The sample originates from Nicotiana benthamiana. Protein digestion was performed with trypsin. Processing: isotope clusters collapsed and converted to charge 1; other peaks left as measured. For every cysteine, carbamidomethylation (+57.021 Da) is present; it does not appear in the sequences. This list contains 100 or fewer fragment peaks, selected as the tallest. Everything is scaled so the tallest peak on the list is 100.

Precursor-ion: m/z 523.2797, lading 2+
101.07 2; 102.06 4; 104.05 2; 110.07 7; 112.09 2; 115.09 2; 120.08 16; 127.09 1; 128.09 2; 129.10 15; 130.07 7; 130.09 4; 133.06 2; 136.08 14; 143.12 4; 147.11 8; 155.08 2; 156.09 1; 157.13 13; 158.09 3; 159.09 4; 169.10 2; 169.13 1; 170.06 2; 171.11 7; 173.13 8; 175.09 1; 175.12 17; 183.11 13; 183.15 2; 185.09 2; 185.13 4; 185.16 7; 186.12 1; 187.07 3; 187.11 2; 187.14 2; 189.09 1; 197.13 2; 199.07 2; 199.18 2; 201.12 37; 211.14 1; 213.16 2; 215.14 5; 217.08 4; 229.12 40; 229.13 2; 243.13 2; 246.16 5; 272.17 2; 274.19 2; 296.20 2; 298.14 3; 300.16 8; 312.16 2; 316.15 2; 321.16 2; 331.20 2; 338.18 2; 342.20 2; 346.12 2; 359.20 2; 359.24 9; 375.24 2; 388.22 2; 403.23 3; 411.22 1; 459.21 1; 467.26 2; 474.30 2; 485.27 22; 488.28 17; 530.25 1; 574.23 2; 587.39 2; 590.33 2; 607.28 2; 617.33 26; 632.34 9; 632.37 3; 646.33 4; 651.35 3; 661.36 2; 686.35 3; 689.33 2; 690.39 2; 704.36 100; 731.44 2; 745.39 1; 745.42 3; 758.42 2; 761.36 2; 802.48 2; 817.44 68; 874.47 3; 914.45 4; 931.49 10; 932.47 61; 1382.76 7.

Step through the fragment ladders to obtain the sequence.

Taking the precursor at m/z 523.2797 with its charge of 2+, we get a neutral mass of 1044.545 Da.

Take water plus a proton (19.018) as the start and read the y series from the C-terminus:
y1 175.12: +156.10 = R
y2 246.16: +71.04 = A
y3 359.24: +113.08 = L/I
y4 488.28: +129.04 = E
y5 617.33: +129.05 = E
y6 704.36: +87.03 = S
y7 817.44: +113.08 = L/I
y8 932.47: +115.03 = D
What is left from the last y ion to MH+: 113.08 = L/I

b fragments, read from the N-terminus, starting with one proton (1.007):
b2 229.12: +228.11 = tentatively D + L/I, or E + V, or M + P, order unknown
b3 342.20: +113.08 = L/I

Calculated mass 1044.545 Da; matched peptide IDISEELAR. Telling L from I takes more than these masses.

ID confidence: confident
Peaks accounted for: 102.06 E immonium; 112.09 R-NH3 immonium; 157.13 internal LA-CO; 158.09 y1-NH3+; 175.12 y1+; 185.13 internal LA; 189.09 internal SE-CO; 199.07 internal SE-H2O; 201.12 a2+; 215.14 internal EL-CO; 217.08 internal SE; 229.12 b2+; 229.13 y2-NH3+; 243.13 internal EL; 246.16 y2+; 298.14 internal DIS-H2O; 316.15 internal DIS; 342.20 b3+; 346.12 internal SEE; 359.24 y3+; 411.22 b4-H2O+; 459.21 internal ISEE; 488.28 y4+; 617.33 y5+; 686.35 y6-H2O+; 704.36 y6+; 817.44 y7+; 914.45 y8-H2O+; 932.47 y8+